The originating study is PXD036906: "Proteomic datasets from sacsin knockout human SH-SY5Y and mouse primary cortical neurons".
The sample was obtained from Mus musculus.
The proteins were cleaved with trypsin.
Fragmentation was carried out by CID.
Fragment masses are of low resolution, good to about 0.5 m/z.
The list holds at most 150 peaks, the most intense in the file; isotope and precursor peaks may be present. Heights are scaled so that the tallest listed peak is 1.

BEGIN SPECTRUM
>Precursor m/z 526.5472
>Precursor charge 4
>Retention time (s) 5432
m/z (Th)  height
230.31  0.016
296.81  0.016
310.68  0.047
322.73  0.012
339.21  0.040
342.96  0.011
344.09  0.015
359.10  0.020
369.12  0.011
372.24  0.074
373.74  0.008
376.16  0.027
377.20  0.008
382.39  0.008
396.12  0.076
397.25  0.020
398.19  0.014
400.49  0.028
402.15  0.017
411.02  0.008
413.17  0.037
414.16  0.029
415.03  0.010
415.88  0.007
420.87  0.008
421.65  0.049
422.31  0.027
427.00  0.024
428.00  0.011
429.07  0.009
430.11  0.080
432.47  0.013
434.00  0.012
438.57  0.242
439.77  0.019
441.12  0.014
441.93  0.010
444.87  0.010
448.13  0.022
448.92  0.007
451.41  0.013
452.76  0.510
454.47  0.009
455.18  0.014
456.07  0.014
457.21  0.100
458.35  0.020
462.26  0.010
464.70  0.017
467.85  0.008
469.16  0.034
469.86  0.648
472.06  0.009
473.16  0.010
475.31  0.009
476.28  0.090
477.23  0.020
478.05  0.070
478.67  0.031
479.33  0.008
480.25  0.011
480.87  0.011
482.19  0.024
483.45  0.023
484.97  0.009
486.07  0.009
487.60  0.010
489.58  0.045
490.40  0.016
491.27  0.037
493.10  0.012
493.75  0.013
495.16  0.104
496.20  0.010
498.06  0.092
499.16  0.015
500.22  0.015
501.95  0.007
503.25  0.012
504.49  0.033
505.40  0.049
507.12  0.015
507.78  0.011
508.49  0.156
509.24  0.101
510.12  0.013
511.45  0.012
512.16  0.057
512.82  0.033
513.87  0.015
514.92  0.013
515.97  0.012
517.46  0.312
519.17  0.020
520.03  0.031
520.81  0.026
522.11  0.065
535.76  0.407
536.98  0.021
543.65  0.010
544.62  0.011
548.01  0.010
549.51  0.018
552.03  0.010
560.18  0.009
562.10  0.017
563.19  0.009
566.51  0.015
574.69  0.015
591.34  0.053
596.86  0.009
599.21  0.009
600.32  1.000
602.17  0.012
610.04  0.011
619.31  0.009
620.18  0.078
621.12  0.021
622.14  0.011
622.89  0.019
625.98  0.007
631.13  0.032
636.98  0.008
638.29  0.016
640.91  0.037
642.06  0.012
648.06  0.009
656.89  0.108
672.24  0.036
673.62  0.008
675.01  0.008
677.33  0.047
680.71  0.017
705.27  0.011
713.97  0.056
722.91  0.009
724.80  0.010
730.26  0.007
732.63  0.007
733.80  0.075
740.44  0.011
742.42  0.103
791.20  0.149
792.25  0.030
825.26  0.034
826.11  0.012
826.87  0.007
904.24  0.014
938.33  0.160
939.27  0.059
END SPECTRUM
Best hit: [TMT6plex]-NIYGNIEDLVVHMK[TMT6plex]
Posterior probability: 0.99
Monoisotopic mass: 2102.1600 Da
Explained intensity: 50%
Bonds covered: 7 of 13
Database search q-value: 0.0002
From protein: Alkyldihydroxyacetonephosphate synthase, peroxisomal (Agps, Q8C0I1)
Species: Mus musculus
Observed mass: 2102.160 Da
Interpreted peaks:
- 376.16: y1
- 377.20: y1 13C
- 452.76: b6 2+
- 457.21: b2
- 458.35: b2 13C
- 476.28: y10 3+
- 495.16: y11 3+
- 508.49: b7-H2O 2+
- 517.46: b7 2+
- 535.76: y7 2+
- 600.32: y8 2+
- 620.18: b3
- 621.12: b3 13C
- 656.89: y9 2+
- 677.33: b4
- 713.97: y10 2+
- 742.42: y11 2+
- 791.20: b5
- 792.25: b5 13C
- 938.33: y6-NH3
- 939.27: y6-NH3 13C